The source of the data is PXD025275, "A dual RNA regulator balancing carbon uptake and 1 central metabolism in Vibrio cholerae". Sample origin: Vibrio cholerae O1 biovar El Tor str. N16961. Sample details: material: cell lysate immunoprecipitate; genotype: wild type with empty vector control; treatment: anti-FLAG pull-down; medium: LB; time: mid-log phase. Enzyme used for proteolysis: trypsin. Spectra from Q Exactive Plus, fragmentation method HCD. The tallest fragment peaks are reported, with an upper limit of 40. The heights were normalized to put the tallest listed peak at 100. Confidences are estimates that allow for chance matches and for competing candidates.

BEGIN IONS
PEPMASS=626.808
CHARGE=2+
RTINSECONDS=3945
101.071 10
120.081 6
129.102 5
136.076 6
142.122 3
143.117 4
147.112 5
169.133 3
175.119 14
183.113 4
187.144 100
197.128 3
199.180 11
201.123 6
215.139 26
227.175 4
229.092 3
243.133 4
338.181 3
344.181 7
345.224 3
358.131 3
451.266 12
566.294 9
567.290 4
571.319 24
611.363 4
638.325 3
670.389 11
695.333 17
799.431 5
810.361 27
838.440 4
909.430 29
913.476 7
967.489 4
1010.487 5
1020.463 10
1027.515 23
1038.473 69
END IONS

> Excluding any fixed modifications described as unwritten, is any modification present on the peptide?
No, there is none to report.

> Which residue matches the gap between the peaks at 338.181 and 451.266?
The two peaks differ by 113.085; this matches leucine or isoleucine (L/I), residue mass 113.084.

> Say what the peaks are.
* 175.119 = y1 +R
* 338.181 = y2 +Y
* 451.266 = y3 +L
* 566.294 = y4 +D
* 695.333 = y5 +E
* 810.361 = y6 +D
* 909.430 = y7 +V
* 1038.473 = y8 +E
* 215.139 = b2 +TI
* 344.181 = b3 +E
* 1020.463 = y8-H2O
* 197.128 = b2-H2O
* 187.144 = a2
* 243.133 = int IE
* 136.076 = imm Y

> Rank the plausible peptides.
TIEVDEDLYR
Estimated probability: 0.99

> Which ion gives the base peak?
The signal at m/z 187.144 corresponds to a2, namely the first 2 residues (TI), charge 1+, minus CO.